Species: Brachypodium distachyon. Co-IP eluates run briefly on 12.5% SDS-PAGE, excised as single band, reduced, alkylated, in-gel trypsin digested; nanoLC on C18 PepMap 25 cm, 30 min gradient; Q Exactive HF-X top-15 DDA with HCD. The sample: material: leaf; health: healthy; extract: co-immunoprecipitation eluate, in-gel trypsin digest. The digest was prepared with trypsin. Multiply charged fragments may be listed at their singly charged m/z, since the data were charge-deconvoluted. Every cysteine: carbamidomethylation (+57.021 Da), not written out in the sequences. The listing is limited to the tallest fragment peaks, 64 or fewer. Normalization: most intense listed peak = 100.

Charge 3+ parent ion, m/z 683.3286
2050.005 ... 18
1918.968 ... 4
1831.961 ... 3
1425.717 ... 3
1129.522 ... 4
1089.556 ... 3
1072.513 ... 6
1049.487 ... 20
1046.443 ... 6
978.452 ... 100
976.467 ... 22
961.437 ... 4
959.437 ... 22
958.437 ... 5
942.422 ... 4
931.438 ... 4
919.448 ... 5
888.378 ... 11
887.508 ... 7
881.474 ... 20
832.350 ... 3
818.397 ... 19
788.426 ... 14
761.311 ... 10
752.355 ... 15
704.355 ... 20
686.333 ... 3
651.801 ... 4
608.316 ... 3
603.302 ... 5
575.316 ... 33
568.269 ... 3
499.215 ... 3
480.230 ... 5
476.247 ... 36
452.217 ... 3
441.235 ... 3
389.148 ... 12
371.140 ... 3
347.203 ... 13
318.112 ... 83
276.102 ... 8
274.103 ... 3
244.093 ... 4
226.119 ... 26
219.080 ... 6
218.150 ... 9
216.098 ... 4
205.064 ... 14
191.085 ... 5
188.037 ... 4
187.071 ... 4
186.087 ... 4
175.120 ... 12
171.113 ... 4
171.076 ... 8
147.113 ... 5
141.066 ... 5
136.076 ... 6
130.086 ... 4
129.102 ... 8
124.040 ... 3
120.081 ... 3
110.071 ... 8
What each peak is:
ion	m/z
y1 +R	175.120
y3 +AT	347.203
y4 +E	476.247
y5 +V	575.316
y6 +E	704.355
y7 +N	818.397
y8 +T	919.448
y9 +G	976.467
y10 +L	1089.556
y14	1425.717
y18^2+	931.438
b2 +AN[Deamidated]	187.071
b3 +S	274.103
b9	888.378
b10 +A	959.437
b11 +L	1072.513
b12 +G	1129.522
y6-H2O	686.333
y9-NH3^2+	480.230
H immonium	110.071
Y immonium	136.076
Peptide call: AN[Deamidated]SYSVHGAALGTNEVEATR
How sure: 0.98
Modifications: deamidation on N2
Calculated monoisotopic mass: 2046.9607 Da
Mass error: +1.6 ppm
Share of listed intensity explained: 34%
Backbone bonds with an ion: 13 of 19
Order taken from the database: A1-N2, Y4-V6, H7-A9, A18-T19